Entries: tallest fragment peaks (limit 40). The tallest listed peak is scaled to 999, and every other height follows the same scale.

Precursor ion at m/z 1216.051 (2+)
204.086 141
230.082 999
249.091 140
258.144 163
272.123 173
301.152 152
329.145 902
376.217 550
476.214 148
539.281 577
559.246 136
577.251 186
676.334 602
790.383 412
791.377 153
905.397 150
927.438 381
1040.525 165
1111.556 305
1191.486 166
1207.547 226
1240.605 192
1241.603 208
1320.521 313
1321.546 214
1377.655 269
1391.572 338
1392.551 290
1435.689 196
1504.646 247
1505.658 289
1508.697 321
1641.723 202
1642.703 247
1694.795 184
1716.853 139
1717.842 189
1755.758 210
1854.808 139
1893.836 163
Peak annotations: y3 (376.217), y4 (539.281), y5 (676.334), y6 (790.383), y7 (927.438), y8 (1040.525), y9 (1111.556), y10 (1240.605), y11 (1377.655), y12 (1508.697), y14 (1694.795), y15 (1854.808), b2 (230.082), b3 (329.145), b4 (476.214), b5 (577.251), b10 (1191.486), b11 (1320.521), b12 (1391.572), b13 (1504.646), b14 (1641.723), b15 (1755.758), y2-NH3 (258.144), b5-H2O (559.246), a3 (301.152), precursor-NH3^2 (1207.547), y10+i (1241.603), b13+i (1505.658)
Matches:
  [+57.0215]-GDVFTC[+57.0215]SVMHEALHNHYTQK (55%)
  GD[+57.0215]VFTC[+57.0215]SVMHEALHNHYTQK (20%)
  none of these (25%)
Same sequence; the site is what is uncertain.
Neutral mass: 2430.087 Da

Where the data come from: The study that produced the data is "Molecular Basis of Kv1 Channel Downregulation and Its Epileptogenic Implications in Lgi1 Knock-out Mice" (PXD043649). The biological material was derived from Mus musculus. The study asks why Kv1 potassium channels are downregulated in Lgi1 knock-out mice, a model of autosomal dominant lateral temporal lobe epilepsy. Kv1.2 complexes were immunoprecipitated from brains or hippocampi of wild type and Lgi1 knock-out juvenile mice in triplicate and analysed by mass spectrometry to compare the Kv1 interactome. Recorded for this sample: extract: anti-Kv1.2 immunoprecipitate (CHAPS-solubilised). Proteolytic enzyme: trypsin. Instrument: Q Exactive.